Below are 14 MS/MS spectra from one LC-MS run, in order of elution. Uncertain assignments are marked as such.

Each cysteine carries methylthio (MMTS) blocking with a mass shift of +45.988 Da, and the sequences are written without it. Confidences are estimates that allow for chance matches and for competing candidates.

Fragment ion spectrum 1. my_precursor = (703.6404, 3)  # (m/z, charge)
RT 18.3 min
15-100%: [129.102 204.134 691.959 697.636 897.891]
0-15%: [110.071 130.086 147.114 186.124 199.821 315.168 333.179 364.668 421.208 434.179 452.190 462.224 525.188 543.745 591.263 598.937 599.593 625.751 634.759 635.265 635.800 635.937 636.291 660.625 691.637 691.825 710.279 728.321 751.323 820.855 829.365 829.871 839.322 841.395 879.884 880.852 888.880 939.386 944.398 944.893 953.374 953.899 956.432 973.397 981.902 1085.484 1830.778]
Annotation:
- y1+ +K, 147.11
- y2+ +G, 204.13
- y3+ +E, 333.18
- y4+ +E, 462.22
- y5+ +E, 591.26
- y6+ +H, 728.32
- y6++, 364.67
- y7+ +L, 841.40
- y7++, 421.21
- y8+ +D, 956.43
- y9+ +E, 1085.48
- y11++ +GK, 635.80
- y14++ +EEE, 829.37
- y15++ +H, 897.89
- y15+++, 598.94
- y17+++ +GQ, 660.63
- b4+, 452.19
- b6+ +EE, 710.28
- b7+ +E, 839.32
- b11++, 634.76
- b15++, 888.88
- b16++ +E, 953.37
- b17++ +G, 981.90
- y1-H2O+, 129.10
- y1-NH3+, 130.09
- y2-H2O+, 186.12
- y3-H2O+, 315.17
- y14-NH3++, 820.86
- b4-H2O+, 434.18
- b11-H2O++, 625.75
- b13-NH3++, 751.32
- b16-H2O++, 944.40
- b16-NH3++, 944.89
- b17-NH3++, 973.40
- precursor-H2O+++, 697.64
- imm(H), 110.07
- y14++ 13C, 829.87
ID: EGQHEEEGKEDLHEEEGK (0.99)
Precursor mass error: +3.0 ppm
Explained intensity: 78%

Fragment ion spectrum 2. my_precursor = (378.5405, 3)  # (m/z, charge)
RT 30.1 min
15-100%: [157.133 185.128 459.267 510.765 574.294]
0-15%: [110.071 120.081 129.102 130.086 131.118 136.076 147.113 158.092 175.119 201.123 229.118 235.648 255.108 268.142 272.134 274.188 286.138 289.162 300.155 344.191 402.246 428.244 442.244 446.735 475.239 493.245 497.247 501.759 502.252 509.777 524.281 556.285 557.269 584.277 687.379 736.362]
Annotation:
- y1+ +R, 175.12
- y2+ +V, 274.19
- y4+ +SY, 524.28
- y6+ +PD, 736.36
- y7++ +R, 446.74
- y8++ +Q, 510.77
- y1-NH3+, 158.09
- y8-H2O++, 501.76
- y8-NH3++, 502.25
- imm(Y), 136.08
ID: LQRPDSYVR (0.99)
Precursor mass error: +0.7 ppm
Explained intensity: 19%

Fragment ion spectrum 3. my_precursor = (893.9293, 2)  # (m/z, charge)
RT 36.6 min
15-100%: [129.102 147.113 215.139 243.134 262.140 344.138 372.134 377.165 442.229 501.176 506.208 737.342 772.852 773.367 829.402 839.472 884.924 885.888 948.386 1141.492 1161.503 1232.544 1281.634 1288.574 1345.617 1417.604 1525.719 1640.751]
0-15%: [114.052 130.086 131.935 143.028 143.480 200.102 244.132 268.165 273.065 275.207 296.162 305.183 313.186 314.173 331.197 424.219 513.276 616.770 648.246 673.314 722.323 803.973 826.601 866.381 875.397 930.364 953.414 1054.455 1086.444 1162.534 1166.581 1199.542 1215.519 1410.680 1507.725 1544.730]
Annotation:
- y1+ +K, 147.11
- y2+ +D, 262.14
- y3+ +D, 377.17
- y4+ +E, 506.21
- y8+, 948.39
- y10+ +GR, 1161.50
- y11+ +A, 1232.54
- y11++, 616.77
- y12+ +I, 1345.62
- y12++, 673.31
- y13++ +Q, 737.34
- y14+ +A, 1544.73
- y14++, 772.85
- y15++ +L, 829.40
- b2+ +EL, 243.13
- b3+ +A, 314.17
- b4+ +Q, 442.23
- b8+, 839.47
- b12+, 1281.63
- b13+ +E, 1410.68
- b14+ +D, 1525.72
- b15+ +D, 1640.75
- y1-H2O+, 129.10
- y1-NH3+, 130.09
- y2-H2O+, 244.13
- y8-H2O+, 930.36
- y11-NH3+, 1215.52
- b3-H2O+, 296.16
- b4-H2O+, 424.22
- b14-H2O+, 1507.73
- a2+, 215.14
- precursor-H2O++, 884.92
- int. AQ, 200.10
- int. LAQ, 313.19
ID: ELAQIAGRPTEDEDDK (0.99)
Precursor mass error: +3.3 ppm
Explained intensity: 70%

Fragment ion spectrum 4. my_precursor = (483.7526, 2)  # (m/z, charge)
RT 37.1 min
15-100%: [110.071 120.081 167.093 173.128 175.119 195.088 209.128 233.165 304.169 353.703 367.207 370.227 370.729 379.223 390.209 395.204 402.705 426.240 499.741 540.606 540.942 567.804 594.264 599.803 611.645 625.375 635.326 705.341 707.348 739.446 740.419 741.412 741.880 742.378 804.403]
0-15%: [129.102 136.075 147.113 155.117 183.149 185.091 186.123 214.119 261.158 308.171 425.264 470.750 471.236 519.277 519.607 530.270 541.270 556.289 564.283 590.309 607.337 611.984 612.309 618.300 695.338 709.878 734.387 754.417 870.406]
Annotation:
- y1+ +R, 175.12
- y3+ +LH, 425.26
- y5+ +SI, 625.38
- y6+ +E, 754.42
- y7++ +P, 426.24
- y4-NH3++, 261.16
- a2+, 185.09
- imm(H), 110.07
ID: DPESILHR (0.90)
Precursor mass error: -2.5 ppm
Explained intensity: 14%

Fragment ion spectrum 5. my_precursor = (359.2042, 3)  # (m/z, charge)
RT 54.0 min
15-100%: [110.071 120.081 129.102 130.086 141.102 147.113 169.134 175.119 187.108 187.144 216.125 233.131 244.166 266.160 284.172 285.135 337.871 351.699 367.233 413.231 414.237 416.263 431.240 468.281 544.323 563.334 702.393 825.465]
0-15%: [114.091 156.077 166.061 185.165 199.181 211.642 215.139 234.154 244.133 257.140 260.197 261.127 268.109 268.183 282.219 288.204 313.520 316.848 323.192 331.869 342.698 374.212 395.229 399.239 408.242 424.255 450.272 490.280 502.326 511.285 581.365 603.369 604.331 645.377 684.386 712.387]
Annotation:
- y1+ +K, 147.11
- y2+ +H, 284.17
- y3++ +F, 216.13
- y4+ +I, 544.32
- y5+ +T, 645.38
- y5++, 323.19
- y6+ +G, 702.39
- y6++, 351.70
- y7++ +I, 408.24
- b2+ +M[Oxidation]L, 261.13
- b3+ +I, 374.21
- b4+ +G, 431.24
- y1-H2O+, 129.10
- y1-NH3+, 130.09
- y2-H2O+, 266.16
- y3-H2O+, 413.23
- y6-H2O+, 684.39
- y6-H2O++, 342.70
- y7-H2O++, 399.24
- b4-CH4SO+, 367.23
- b5-CH4SO+, 468.28
- b6-CH4SO+, 581.37
- a2+, 233.13
- precursor-CH4SO+++, 337.87
- int. TI-CO, 187.14
- int. TI, 215.14
- int. FH-CO, 257.14
- int. FH, 285.14
- imm(H), 110.07
- imm(F), 120.08
ID: M[Oxidation]LIGTIFHK (0.99)
Precursor mass error: +1.1 ppm
Explained intensity: 66%

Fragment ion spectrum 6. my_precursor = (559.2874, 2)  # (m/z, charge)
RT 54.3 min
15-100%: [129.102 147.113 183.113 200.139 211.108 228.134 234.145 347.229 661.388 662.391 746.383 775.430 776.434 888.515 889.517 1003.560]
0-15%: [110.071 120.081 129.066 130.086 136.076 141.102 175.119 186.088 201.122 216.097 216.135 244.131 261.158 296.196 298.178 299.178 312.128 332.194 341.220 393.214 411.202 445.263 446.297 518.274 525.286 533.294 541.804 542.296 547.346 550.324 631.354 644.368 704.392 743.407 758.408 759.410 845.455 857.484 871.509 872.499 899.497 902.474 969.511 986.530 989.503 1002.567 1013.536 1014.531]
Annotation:
- y1+ +K, 147.11
- y2+ +N, 261.16
- y3+ +A, 332.19
- y4+ +W, 518.27
- y5+ +L, 631.35
- y6+ +D, 746.38
- y7+ +V, 845.46
- y8+ +G, 902.47
- y9+ +S, 989.50
- b2+ +GA, 129.07
- b3+ +S, 216.10
- y1-H2O+, 129.10
- y1-NH3+, 130.09
- y2-NH3+, 244.13
ID: GASGVDLWANK (0.99)
Precursor mass error: +3.5 ppm
Explained intensity: 18%
Further peaks fit a co-eluting peptide: LNLNNTVLSK [z=2] - b2+ 228.13, y2+ 234.15, b3+ 341.22, y3+ 347.23, y4+ 446.30, y5+ 547.35, y6+ 661.39, y7+ 775.43, y8+ 888.52

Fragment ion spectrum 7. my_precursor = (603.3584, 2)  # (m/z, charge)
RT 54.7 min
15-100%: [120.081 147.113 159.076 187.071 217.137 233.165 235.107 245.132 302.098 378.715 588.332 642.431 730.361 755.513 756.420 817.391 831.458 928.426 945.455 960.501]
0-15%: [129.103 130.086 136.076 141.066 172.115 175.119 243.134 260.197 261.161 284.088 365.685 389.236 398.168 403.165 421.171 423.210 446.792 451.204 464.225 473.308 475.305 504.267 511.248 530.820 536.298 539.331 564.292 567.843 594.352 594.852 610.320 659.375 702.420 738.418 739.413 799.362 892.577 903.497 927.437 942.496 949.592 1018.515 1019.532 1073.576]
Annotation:
- y1+ +R, 175.12
- y6+, 642.43
- y7+ +I, 755.51
- y8+ +H, 892.58
- y8++, 446.79
- y9+ +G, 949.59
- y9++, 475.31
- y10++ +Q, 539.33
- y11++ +G, 567.84
- b5+, 451.20
- b6+ +I, 564.29
- y10-NH3++, 530.82
- a5+, 423.21
- a6+, 536.30
- precursor-H2O++, 594.35
- precursor-NH3++, 594.85
ID: AGQGHIGLALLR (0.90)
Precursor mass error: -1.5 ppm
Explained intensity: 15%
Further peaks fit a co-eluting peptide: FIQSPEDLEK [z=2] - y1+ 147.11, b2+ 261.16, y4+ 504.27, y6+ 730.36, y7+ 817.39, y8+ 945.46

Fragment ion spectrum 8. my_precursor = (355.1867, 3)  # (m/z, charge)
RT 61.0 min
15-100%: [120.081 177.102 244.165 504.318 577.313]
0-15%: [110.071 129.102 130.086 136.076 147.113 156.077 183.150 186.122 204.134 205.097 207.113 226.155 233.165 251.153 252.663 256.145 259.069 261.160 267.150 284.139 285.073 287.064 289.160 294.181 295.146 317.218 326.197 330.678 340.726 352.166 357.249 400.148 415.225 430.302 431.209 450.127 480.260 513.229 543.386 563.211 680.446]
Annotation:
- y1+ +K, 147.11
- y2+ +G, 204.13
- y3+ +L, 317.22
- y4+ +L, 430.30
- y5+ +I, 543.39
- y6+ +H, 680.45
- y6++, 340.73
- y7++ +C, 415.23
- y1-H2O+, 129.10
- y1-NH3+, 130.09
- y2-H2O+, 186.12
- a2+, 207.11
- imm(H), 110.07
- imm(Y), 136.08
ID: AYCHILLGK (0.90)
Precursor mass error: +2.7 ppm
Explained intensity: 15%

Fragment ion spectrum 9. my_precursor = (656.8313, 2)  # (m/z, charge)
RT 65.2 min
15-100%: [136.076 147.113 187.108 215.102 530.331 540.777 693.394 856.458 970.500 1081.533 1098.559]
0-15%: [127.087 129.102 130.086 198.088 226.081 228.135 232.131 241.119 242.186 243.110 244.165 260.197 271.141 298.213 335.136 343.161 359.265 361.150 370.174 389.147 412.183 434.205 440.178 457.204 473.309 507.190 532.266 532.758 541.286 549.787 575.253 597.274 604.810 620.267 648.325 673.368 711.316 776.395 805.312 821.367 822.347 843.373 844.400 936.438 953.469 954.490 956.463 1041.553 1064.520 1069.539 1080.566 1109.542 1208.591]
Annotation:
- y1+ +K, 147.11
- y2+ +L, 260.20
- y3+ +V, 359.27
- y4+ +N, 473.31
- y5+ +G, 530.33
- y6+ +Y, 693.39
- y7+ +Y, 856.46
- y8+ +N, 970.50
- y9+ +Q, 1098.56
- y9++, 549.79
- b2+ +DV, 215.10
- b3+ +Q, 343.16
- b4+ +N, 457.20
- b5+ +Y, 620.27
- y1-H2O+, 129.10
- y1-NH3+, 130.09
- y2-H2O+, 242.19
- y8-NH3+, 953.47
- y9-NH3+, 1081.53
- b4-NH3+, 440.18
- b7-H2O+, 822.35
- a2+, 187.11
- int. VQ, 228.14
- int. QN, 243.11
- int. GNV, 271.14
- int. YGN, 335.14
- int. YGNV, 434.21
- imm(Y), 136.08
ID: DVQNYYGNVLK (0.99)
Precursor mass error: +1.6 ppm
Explained intensity: 71%

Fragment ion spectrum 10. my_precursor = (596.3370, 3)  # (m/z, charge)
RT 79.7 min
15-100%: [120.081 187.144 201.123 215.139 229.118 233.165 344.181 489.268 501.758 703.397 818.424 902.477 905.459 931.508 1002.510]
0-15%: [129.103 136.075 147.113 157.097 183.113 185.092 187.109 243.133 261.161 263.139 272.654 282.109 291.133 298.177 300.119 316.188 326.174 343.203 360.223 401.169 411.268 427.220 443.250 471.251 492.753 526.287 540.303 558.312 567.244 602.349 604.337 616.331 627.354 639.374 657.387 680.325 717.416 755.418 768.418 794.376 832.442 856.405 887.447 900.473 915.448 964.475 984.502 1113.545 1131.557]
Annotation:
- y1+ +K, 147.11
- y3+ +NV, 360.22
- y4+ +E, 489.27
- y5+ +I, 602.35
- y6+ +T, 703.40
- y7+ +D, 818.42
- y8+ +S, 905.46
- y9+ +P, 1002.51
- y9++, 501.76
- y10+ +E, 1131.56
- b2+ +TI, 215.14
- b3+ +T, 316.19
- y1-H2O+, 129.10
- y4-H2O+, 471.25
- y8-H2O+, 887.45
- y9-H2O+, 984.50
- y9-H2O++, 492.75
- y10-H2O+, 1113.55
- b3-H2O+, 298.18
- a2+, 187.14
- int. PS-CO, 157.10
- int. PS, 185.09
- int. VE-CO, 201.12
- int. VE, 229.12
- int. IE, 243.13
- int. PSD-H2O, 282.11
- int. PSD, 300.12
- int. TIE, 344.18
- int. PSDT, 401.17
ID: TITLKVEPSDTIENVK (0.99)
Precursor mass error: +9.4 ppm
Explained intensity: 64%

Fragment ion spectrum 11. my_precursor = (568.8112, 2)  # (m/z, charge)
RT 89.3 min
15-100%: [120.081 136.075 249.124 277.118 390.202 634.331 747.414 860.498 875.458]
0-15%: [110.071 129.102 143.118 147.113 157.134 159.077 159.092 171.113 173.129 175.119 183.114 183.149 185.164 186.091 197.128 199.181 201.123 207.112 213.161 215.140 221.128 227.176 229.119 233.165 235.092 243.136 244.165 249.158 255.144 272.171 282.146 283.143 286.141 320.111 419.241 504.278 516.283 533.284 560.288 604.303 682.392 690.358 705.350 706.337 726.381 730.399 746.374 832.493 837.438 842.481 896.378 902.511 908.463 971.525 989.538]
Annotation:
- y1+ +R, 175.12
- y2+ +P, 272.17
- y3+ +F, 419.24
- y4+ +N, 533.28
- y5+ +T, 634.33
- y6+ +L, 747.41
- y7+ +L, 860.50
- y8+ +E, 989.54
- b2+ +FE, 277.12
- b3+ +L, 390.20
- y2-NH3+, 255.14
- y7-H2O+, 842.48
- y8-H2O+, 971.53
- a2+, 249.12
- int. LT-H2O, 197.13
- int. LL-CO, 199.18
- int. LT, 215.14
- int. LL, 227.18
- int. EL, 243.14
- imm(F), 120.08
ID: FELLTNFPR (0.99)
Precursor mass error: +4.6 ppm
Explained intensity: 66%

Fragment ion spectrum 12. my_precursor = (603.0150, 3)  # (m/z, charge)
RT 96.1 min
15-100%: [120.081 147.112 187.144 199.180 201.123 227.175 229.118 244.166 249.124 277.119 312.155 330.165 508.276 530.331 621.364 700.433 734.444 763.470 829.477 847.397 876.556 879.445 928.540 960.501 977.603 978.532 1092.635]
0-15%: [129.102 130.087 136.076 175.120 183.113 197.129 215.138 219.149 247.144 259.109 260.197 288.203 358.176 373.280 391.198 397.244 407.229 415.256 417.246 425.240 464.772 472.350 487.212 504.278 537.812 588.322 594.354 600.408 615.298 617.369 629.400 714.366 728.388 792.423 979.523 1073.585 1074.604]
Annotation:
- y1+ +K, 147.11
- y2+ +P, 244.17
- y3+ +Y, 407.23
- y4+ +T, 508.28
- y5+ +L, 621.36
- y6+ +L, 734.44
- b2+ +FV, 247.14
- b8+, 960.50
- b9+ +I, 1073.59
- y1-H2O+, 129.10
- y1-NH3+, 130.09
- a2+, 219.15
- imm(F), 120.08
- imm(Y), 136.08
ID: FVVKEEDLILLTYPK (0.75); or FVVKEEDLIILTYPK (0.25)
Further peaks fit a co-eluting peptide: LDTIYQVLLK [z=2] - b2+ 229.12, y2+ 260.20, b3+ 330.17, y3+ 373.28, y4+ 472.35, y5+ 600.41, y6+ 763.47, y7+ 876.56, y8+ 977.60, y9+ 1092.64

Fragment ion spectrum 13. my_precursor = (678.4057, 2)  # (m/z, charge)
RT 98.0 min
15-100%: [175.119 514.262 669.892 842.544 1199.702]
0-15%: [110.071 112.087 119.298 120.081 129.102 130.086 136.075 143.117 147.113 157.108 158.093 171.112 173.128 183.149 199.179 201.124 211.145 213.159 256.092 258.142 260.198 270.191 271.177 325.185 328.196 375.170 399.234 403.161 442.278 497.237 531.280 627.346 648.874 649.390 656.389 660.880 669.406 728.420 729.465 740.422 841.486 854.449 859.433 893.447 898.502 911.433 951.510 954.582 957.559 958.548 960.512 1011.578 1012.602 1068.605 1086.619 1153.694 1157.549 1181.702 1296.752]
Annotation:
- y1+ +R, 175.12
- y7+, 729.47
- y8+ +I, 842.54
- y9+ +D, 957.56
- y10+ +E, 1086.62
- y11+ +L, 1199.70
- b2+ +RL, 270.19
- b3+ +E, 399.23
- b4+ +D, 514.26
- b5+ +I, 627.35
- b6+ +L, 740.42
- b7+ +T, 841.49
- b8+ +G, 898.50
- b9+ +L, 1011.58
- b10+ +G, 1068.61
- b11+ +L, 1181.70
- y1-H2O+, 157.11
- y1-NH3+, 158.09
- y2-NH3+, 271.18
- y3-NH3+, 328.20
- b4-NH3+, 497.24
- a11+, 1153.69
- precursor-H2O++, 669.41
- precursor-NH3++, 669.89
- int. GL-CO, 143.12
- int. GL, 171.11
- imm(R-NH3), 112.09
ID: RLEDILTGLGLR (0.99)
Precursor mass error: +2.7 ppm
Explained intensity: 69%

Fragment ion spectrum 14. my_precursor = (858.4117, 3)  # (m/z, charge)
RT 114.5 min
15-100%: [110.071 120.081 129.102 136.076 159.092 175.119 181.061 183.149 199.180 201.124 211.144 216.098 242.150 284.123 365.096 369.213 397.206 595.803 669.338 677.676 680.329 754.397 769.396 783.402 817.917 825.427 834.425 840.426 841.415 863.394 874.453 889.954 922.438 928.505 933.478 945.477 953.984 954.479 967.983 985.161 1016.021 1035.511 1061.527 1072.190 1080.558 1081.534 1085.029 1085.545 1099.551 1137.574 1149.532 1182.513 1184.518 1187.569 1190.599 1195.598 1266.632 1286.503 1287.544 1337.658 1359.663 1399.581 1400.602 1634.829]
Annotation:
- y1+ +R, 175.12
- y10+, 1190.60
- y10++, 595.80
- y11+ +F, 1337.66
- y11++, 669.34
- y13++ +GL, 754.40
- y15++ +AA, 825.43
- y16++ +E, 889.95
- y17++ +Q, 953.98
- y19++ +CI, 1085.03
- y17-NH3++, 945.48
- y20-H2O++, 1149.53
- int. AGL, 242.15
- imm(H), 110.07
- imm(F), 120.08
- imm(Y), 136.08
- y17++ 13C, 954.48
ID: EAGFCIQEAAGLFPTSHSVLYMR (0.90)
Precursor mass error: +8.5 ppm
Explained intensity: 29%

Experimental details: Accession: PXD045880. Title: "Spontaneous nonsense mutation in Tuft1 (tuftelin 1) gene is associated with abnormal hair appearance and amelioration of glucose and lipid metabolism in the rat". This one is from Rattus norvegicus. Liver powder solubilised in 1% SDS, reduced with TCEP, alkylated with MMTS, SP4 cleanup, Lys-C/trypsin digestion, C18 desalting; 50 cm C18 nanoLC, 120 min gradient, Orbitrap Exploris 480 DDA with FAIMS (-40/-60 V). Digestion enzyme: trypsin. MS instrument: Orbitrap Exploris 480 | fragmentation: HCD.